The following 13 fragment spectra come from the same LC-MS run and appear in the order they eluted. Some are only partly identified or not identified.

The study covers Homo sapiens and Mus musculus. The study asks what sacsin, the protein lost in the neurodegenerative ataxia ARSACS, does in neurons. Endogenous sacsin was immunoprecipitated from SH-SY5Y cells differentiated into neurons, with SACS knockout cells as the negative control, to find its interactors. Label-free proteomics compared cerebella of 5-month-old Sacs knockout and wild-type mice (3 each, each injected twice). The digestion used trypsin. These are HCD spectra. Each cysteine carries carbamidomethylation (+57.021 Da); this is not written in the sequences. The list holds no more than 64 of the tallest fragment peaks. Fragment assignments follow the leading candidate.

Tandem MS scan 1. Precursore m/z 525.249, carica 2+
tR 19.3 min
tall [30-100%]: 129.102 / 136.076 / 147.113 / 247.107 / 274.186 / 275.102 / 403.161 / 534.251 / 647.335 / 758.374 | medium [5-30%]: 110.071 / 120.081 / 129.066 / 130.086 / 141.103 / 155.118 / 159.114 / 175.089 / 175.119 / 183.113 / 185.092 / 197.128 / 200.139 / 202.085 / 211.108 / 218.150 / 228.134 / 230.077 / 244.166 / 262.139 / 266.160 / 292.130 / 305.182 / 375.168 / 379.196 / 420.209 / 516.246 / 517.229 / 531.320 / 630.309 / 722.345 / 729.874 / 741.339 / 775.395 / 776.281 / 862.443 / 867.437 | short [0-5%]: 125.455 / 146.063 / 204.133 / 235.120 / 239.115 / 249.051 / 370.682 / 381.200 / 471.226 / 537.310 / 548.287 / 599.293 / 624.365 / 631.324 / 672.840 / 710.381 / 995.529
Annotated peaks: 147.113 (y1); 218.150 (y2); 305.182 (y3); 420.209 (y4); 534.251 (y5); 647.335 (y6); 775.395 (y7); 275.102 (b2); 403.161 (b3); 516.246 (b4); 129.102 (y1-H2O); 130.086 (y1-NH3); 200.139 (y2-H2O); 517.229 (y5-NH3); 630.309 (y6-NH3); 758.374 (y7-NH3); 379.196 (y7-H2O^2); 247.107 (a2); 375.168 (a3); 228.134 (int LN); 230.077 (int ND); 292.130 (int YQ); 136.076 (Imm-Y)
Plausible peptides:
1. (-18.01)-EYQLNDSAK | 75%

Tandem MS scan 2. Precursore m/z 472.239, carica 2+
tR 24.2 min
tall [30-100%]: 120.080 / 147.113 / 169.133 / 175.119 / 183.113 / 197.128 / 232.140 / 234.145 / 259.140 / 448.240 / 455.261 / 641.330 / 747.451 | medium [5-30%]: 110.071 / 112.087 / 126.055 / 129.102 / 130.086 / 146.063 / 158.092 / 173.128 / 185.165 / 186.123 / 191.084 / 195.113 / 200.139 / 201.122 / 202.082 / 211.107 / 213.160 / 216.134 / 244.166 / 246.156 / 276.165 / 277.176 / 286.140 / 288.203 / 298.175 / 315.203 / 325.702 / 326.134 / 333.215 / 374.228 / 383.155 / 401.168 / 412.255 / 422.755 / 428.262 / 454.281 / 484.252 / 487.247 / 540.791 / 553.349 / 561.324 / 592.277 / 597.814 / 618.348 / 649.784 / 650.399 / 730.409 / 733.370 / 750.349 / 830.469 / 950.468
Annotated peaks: 147.113 (y1); 234.145 (y2); 333.215 (y3); 448.240 (y4); 561.324 (y5); 618.348 (y6); 733.370 (y7); 211.107 (b2); 326.134 (b3); 383.155 (b4); 129.102 (y1-H2O); 130.086 (y1-NH3); 216.134 (y2-H2O); 315.203 (y3-H2O); 183.113 (a2); 286.140 (int DGL); 401.168 (int DGLD)
Plausible peptides:
1. (-18.01)-EVDGLDVSK | 75%

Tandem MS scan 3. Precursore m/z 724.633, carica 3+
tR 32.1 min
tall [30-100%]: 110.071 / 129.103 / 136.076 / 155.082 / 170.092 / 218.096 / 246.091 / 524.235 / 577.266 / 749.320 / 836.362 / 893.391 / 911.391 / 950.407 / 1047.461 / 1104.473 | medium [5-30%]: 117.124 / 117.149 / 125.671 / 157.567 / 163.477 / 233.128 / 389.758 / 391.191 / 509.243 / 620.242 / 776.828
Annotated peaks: 509.243 (y5); 749.320 (y9); 836.362 (y10); 893.391 (y11); 950.407 (y12); 1047.461 (y13); 524.235 (y13^2); 1104.473 (y14); 776.828 (y19^2); 246.091 (b2); 620.242 (b6); 218.096 (a2); 155.082 (int GP); 136.076 (Imm-Y)
Plausible peptides:
1. NMGGPYGGGNYGPGGSGGS(-18.01)GGYGGR | 35%

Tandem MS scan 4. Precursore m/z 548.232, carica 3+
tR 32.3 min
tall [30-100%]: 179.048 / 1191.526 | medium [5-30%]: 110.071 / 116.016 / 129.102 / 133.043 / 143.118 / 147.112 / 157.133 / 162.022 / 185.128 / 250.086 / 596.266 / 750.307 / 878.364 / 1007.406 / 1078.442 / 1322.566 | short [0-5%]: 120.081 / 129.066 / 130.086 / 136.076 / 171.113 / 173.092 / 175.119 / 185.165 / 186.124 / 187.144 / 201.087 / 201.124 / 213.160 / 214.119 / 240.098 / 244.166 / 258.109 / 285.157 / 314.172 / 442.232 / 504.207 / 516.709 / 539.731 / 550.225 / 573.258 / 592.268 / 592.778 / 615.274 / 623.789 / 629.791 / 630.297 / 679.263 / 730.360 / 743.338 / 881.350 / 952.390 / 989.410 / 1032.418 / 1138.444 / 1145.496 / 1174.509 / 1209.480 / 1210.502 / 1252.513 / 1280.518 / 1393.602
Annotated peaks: 179.048 (y1); 250.086 (y2); 185.128 (b2); 314.172 (b3); 442.232 (b4); 1191.526 (b10); 596.266 (b10^2); 1322.566 (b11); 1393.602 (b12); 1174.509 (b10-NH3); 157.133 (a2); 173.092 (int AE-CO); 201.087 (int AE); 240.098 (int EQ-H2O); 258.109 (int EQ); 550.225 (int RYDD); 133.043 (Imm-C(cam)); 136.076 (Imm-Y)
Plausible peptides:
1. LAEQAERYDDMAAC | 99%
Molecular formula: C66H103N19O26S2
Stretches of unproven order: L1-A2, A5-D10

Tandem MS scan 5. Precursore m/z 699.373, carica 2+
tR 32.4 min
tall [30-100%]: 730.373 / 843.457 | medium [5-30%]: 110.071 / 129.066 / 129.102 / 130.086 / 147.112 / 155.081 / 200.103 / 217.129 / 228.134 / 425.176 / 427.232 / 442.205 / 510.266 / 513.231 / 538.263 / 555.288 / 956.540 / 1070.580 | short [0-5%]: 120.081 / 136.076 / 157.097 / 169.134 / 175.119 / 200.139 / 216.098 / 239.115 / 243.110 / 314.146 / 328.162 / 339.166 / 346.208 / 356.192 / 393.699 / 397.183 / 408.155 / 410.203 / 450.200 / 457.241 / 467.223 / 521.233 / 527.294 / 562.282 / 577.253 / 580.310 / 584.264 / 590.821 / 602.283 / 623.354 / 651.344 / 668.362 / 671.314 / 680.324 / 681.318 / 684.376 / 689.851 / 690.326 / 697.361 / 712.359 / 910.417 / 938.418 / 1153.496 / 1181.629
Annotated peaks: 147.112 (y1); 346.208 (y4); 562.282 (y6); 730.373 (y8); 843.457 (y9); 956.540 (y10); 1070.580 (y11); 129.066 (b2); 200.103 (b3); 328.162 (b4); 442.205 (b5); 555.288 (b6); 129.102 (y1-H2O); 130.086 (y1-NH3); 200.139 (y2-H2O); 457.241 (y5-H2O); 712.359 (y8-H2O); 590.821 (y12-H2O^2); 425.176 (b5-NH3); 538.263 (b6-NH3); 651.344 (b7-NH3); 527.294 (a6); 228.134 (int NI); 243.110 (int QN); 314.146 (int AQN); 356.192 (int QNI); 427.232 (int AQNI); 513.231 (int PAST(+27.99)GA)
Plausible peptides:
1. GAAQNIIPAST(+27.99)GAAK | 60%
2. GAAQNIIPAS(+27.99)TGAAK | 25%

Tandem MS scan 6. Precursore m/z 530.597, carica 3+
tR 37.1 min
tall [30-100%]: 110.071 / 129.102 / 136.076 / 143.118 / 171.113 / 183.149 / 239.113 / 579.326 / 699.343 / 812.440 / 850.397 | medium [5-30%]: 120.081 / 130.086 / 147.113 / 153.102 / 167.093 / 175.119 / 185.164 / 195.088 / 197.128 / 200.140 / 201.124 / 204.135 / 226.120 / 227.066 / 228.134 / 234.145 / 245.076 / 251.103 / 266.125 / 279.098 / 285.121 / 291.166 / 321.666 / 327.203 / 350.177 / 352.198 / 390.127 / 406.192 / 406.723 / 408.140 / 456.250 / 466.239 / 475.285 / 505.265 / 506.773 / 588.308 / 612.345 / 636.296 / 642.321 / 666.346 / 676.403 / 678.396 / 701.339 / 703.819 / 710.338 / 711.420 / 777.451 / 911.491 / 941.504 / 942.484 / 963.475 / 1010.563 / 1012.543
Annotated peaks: 147.113 (y1); 234.145 (y2); 475.285 (y4); 612.345 (y5); 711.420 (y6); 941.504 (y8); 1012.543 (y9); 506.773 (y9^2); 588.308 (y10^2); 710.338 (y12^2); 171.113 (b2); 129.102 (y1-H2O); 130.086 (y1-NH3); 701.339 (y12-H2O^2); 153.102 (b2-H2O); 143.118 (a2); 390.127 (int EDY-H2O); 408.140 (int EDY); 466.239 (int TVHQ); 110.071 (Imm-H); 136.076 (Imm-Y)
Plausible peptides:
1. AVEDYAETVHQLSK | 99%
Molecular formula: C69H108N18O25
Stretches of unproven order: A1-V2, E3-D4, E7-T8, Q11-L12

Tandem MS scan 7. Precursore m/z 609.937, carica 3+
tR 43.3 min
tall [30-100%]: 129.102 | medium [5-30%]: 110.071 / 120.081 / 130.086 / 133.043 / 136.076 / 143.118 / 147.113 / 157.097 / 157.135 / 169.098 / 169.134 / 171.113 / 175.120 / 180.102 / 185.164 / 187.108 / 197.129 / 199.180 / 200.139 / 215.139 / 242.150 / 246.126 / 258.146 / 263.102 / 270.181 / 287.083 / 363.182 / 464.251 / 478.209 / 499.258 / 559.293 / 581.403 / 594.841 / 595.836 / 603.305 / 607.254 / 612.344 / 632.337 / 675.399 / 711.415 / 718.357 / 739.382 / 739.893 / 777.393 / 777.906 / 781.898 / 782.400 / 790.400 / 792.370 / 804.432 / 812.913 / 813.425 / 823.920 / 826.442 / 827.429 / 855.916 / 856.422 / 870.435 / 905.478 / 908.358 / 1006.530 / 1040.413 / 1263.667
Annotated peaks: 175.120 (y1); 363.182 (y3); 478.209 (y4); 607.254 (y5); 1040.413 (y9); 157.097 (b2); 270.181 (b3); 908.358 (y8-H2O); 129.102 (a2); 258.146 (int IGS); 133.043 (Imm-C(cam)); 136.076 (Imm-Y)
Plausible peptides:
1. VGLIGSCTNS(-18.01)SYEDMGR | 20%
2. VGLIGSCTNSS(-18.01)YEDMGR | 20%

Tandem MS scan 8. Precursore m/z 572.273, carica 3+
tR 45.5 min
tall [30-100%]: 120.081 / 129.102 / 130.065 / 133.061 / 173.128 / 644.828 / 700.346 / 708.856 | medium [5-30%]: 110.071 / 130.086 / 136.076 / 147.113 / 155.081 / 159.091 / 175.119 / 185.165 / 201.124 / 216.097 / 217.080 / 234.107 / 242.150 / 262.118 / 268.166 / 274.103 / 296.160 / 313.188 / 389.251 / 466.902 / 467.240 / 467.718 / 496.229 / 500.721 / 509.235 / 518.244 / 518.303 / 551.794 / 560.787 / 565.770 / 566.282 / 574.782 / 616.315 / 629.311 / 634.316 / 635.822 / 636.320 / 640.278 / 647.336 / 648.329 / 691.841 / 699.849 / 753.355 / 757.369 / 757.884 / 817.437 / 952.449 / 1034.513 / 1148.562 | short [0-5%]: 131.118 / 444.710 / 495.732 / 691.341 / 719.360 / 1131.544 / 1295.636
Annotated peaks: 133.061 (y1); 234.107 (y2); 262.118 (b2); 467.718 (b9^2); 518.244 (b10^2); 1148.562 (b11); 574.782 (b11^2); 1295.636 (b12); 648.329 (b12^2); 216.097 (y2-H2O); 217.080 (y2-NH3); 509.235 (b10-H2O^2); 1131.544 (b11-NH3); 565.770 (b11-H2O^2); 566.282 (precursor-H2O^3); 110.071 (Imm-H); 120.081 (Imm-F); 159.091 (Imm-W)
Plausible peptides:
1. FNGGGHINHTIFWTN | 99%
Molecular formula: C79H107N23O21
Protein's organism: Mus musculus
Stretches of unproven order: F1-N2, G3-H9

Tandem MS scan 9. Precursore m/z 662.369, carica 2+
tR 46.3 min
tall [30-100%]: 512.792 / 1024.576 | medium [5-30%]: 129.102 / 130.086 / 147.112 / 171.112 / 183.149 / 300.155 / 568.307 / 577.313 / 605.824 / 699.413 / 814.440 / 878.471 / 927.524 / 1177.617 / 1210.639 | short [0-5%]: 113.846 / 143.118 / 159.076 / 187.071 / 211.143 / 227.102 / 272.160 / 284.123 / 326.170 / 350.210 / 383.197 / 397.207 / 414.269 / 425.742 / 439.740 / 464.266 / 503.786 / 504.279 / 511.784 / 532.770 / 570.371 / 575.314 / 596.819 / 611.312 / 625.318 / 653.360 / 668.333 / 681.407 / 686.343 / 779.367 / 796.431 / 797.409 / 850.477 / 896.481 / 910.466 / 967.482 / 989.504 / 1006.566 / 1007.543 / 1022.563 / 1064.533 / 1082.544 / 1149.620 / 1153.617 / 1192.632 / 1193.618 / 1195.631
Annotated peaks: 147.112 (y1); 414.269 (y4); 570.371 (y5); 699.413 (y6); 350.210 (y6^2); 814.440 (y7); 927.524 (y8); 464.266 (y8^2); 1024.576 (y9); 512.792 (y9^2); 1153.617 (y10); 577.313 (y10^2); 1210.639 (y11); 605.824 (y11^2); 171.112 (b2); 300.155 (b3); 397.207 (b4); 625.318 (b6); 910.466 (b8); 967.482 (b9); 1064.533 (b10); 532.770 (b10^2); 1177.617 (b11); 129.102 (y1-H2O); 130.086 (y1-NH3); 681.407 (y6-H2O); 796.431 (y7-H2O); 797.409 (y7-NH3); 1006.566 (y9-H2O); 1007.543 (y9-NH3); 503.786 (y9-H2O^2); 504.279 (y9-NH3^2); 568.307 (y10-H2O^2); 1192.632 (y11-H2O); 1193.618 (y11-NH3); 596.819 (y11-H2O^2); 143.118 (a2); 272.160 (a3); 1149.620 (a11); 653.360 (precursor-H2O^2); 159.076 (int GE-CO); 183.149 (int PI-CO); 187.071 (int GE); 211.143 (int PI); 227.102 (int EP); 284.123 (int GEP); 326.170 (int PID); 611.312 (int PIDER); 668.333 (int PIDERG)
Plausible peptides:
1. IGEPIDERGPIK | 99%
Molecular formula: C58H98N16O19
Stretches of unproven order: none

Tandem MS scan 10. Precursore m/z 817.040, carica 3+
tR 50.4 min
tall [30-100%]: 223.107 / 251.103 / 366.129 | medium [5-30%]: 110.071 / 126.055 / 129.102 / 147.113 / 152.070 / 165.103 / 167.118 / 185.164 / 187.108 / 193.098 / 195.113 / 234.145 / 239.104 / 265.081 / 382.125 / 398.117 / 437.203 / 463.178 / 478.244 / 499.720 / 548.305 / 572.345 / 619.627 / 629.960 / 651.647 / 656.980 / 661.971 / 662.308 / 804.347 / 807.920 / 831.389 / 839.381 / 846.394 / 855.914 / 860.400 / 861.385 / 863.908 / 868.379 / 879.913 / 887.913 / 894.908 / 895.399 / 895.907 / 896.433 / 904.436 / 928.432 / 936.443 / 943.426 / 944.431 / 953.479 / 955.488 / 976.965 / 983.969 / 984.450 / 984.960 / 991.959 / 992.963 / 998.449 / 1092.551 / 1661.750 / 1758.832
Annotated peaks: 147.113 (y1); 234.145 (y2); 548.305 (y5); 955.488 (y8); 478.244 (y8^2); 1092.551 (y9); 839.381 (y14^2); 895.907 (y15^2); 944.431 (y16^2); 992.963 (y17^2); 251.103 (b2); 366.129 (b3); 129.102 (y1-H2O); 863.908 (y15-CH4SO^2); 984.450 (y17-NH3^2); 223.107 (a2); 167.118 (int PP-CO); 195.113 (int PP); 110.071 (Imm-H)
Plausible peptides:
1. SYDVPPP(+15.99)PM(+15.99)EPDHPFYSNISK | 30%
2. SYDVPP(+15.99)PPM(+15.99)EPDHPFYSNISK | 15%
3. SYDVP(+15.99)PPPM(+15.99)EPDHPFYSNISK | 5%

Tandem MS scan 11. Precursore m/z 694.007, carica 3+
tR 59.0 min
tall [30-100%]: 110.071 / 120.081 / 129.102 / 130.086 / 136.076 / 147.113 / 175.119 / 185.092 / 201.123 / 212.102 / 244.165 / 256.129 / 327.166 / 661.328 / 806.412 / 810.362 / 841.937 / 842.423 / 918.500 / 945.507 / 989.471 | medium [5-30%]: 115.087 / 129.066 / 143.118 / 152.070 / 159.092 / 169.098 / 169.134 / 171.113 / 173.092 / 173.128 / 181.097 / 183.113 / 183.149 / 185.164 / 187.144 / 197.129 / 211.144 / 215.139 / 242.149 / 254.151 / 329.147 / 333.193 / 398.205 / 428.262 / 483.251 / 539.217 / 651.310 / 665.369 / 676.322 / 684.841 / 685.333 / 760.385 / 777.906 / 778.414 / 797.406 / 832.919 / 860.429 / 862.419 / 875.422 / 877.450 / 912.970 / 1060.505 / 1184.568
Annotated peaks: 147.113 (y1); 333.193 (y2); 661.328 (y5); 760.385 (y6); 875.422 (y7); 989.471 (y8); 1060.505 (y9); 201.123 (b2); 483.251 (b5); 810.362 (b8); 129.102 (y1-H2O); 130.086 (y1-NH3); 183.113 (b2-H2O); 254.151 (b3-H2O); 173.128 (a2); 244.165 (a3); 256.129 (int SAP); 329.147 (int NDV); 159.092 (Imm-W)
Plausible peptides:
1. LSAPNPDDPLANDVAEQWK | 90%
Molecular formula: C91H138N24O32
Protein's organism: Homo sapiens
Stretches of unproven order: L1-S2, A3-N5, P6-D8, P9-L10, A15-Q17

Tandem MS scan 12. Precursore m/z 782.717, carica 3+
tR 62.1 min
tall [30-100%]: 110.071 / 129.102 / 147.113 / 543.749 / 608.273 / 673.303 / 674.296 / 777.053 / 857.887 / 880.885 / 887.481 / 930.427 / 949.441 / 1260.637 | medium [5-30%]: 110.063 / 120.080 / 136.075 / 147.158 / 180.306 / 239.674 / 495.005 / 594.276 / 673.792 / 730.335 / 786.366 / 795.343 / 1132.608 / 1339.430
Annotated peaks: 147.113 (y1); 887.481 (y8); 1260.637 (y11); 673.303 (b6); 786.366 (b7); 949.441 (b8); 543.749 (b9^2); 608.273 (b10^2); 673.792 (b11^2); 730.335 (b12^2); 880.885 (b15^2); 930.427 (b16^2); 129.102 (y1-H2O); 777.053 (precursor-NH3^3); 110.071 (Imm-H); 136.075 (Imm-Y)
Plausible peptides:
1. TREGNDLYHEMIES(+27.99)GVINLK | 85%
Molecular formula: C100H160N28O35S
Stretches of unproven order: T1-D6, E13-G15, I17-L19

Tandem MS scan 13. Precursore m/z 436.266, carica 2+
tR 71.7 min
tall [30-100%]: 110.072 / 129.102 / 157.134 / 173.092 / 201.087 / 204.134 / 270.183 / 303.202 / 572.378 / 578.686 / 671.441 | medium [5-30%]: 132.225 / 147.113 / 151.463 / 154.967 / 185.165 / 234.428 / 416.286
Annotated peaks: 147.113 (y1); 204.134 (y2); 303.202 (y3); 416.286 (y4); 572.378 (y6); 671.441 (y7); 201.087 (b2); 129.102 (y1-H2O); 173.092 (a2); 270.183 (int GVL)
Plausible peptides:
1. AEVGVLVGK | 99%
Molecular formula: C39H70N10O12
Stretches of unproven order: A1-E2, G4-V5